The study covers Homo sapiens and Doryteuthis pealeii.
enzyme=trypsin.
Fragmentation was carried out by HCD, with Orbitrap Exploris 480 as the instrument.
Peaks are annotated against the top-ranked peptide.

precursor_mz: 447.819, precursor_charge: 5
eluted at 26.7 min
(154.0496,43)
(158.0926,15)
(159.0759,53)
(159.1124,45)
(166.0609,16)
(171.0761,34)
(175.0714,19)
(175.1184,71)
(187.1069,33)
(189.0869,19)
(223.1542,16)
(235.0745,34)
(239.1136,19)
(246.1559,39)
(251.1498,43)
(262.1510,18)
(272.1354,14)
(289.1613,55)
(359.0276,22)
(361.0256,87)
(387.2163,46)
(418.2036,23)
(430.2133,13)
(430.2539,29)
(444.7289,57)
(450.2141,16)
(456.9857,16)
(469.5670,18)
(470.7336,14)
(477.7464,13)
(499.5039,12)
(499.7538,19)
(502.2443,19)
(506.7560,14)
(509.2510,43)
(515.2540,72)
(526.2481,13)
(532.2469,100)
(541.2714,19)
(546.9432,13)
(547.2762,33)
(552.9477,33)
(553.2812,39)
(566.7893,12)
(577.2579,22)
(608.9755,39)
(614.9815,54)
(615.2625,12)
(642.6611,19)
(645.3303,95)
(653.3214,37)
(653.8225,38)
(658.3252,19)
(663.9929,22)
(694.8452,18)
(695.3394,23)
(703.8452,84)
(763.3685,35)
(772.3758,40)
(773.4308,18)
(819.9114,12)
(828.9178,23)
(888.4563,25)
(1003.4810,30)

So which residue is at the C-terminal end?
Arginine, i.e. R.

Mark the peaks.
  158.0926 y1-NH3
  159.0759 b2
  159.1124 int(SV-CO)
  171.0761 int(TS-H2O)
  175.0714 int(SS)
  175.1184 y1
  187.1069 int(SV)
  189.0869 int(TS)
  223.1542 int(LH-CO)
  235.0745 int(SM[Oxidation])
  239.1136 int(HT)
  251.1498 int(LH)
  272.1354 y2-NH3
  289.1613 y2
  387.2163 y6++
  418.2036 y3
  444.7289 y7++
  469.5670 y12+++
  502.2443 y8++
  515.2540 y13+++
  532.2469 y4
  552.9477 y14+++
  553.2812 y14+++ isotope
  614.9815 y16+++
  645.3303 y5
  653.3214 y11++
  653.8225 y11++ isotope
  663.9929 y17+++
  694.8452 y12-H2O++
  695.3394 y12-NH3++
  703.8452 y12++
  763.3685 y13-H2O++
  772.3758 y13++
  773.4308 y6
  819.9114 y14-H2O++
  828.9178 y14++
  888.4563 y7
  1003.4810 y8

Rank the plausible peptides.
ASSM[Oxidation]SVLHTSSKDDKLNENR
Confidence: 99%
Close rivals: none close

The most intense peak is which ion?
m/z 532.2469 is labelled y4, which refers to the last 4 residues (NENR), charge 1+.

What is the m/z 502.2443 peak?
m/z: 502.2443 | Ion: y8++ | Description: the last 8 residues (DDKLNENR), charge 2+

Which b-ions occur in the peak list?
b2.

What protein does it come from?
Isoform 4 of Kinesin light chain (P46825-4, Doryteuthis pealeii), residues 615 to 634.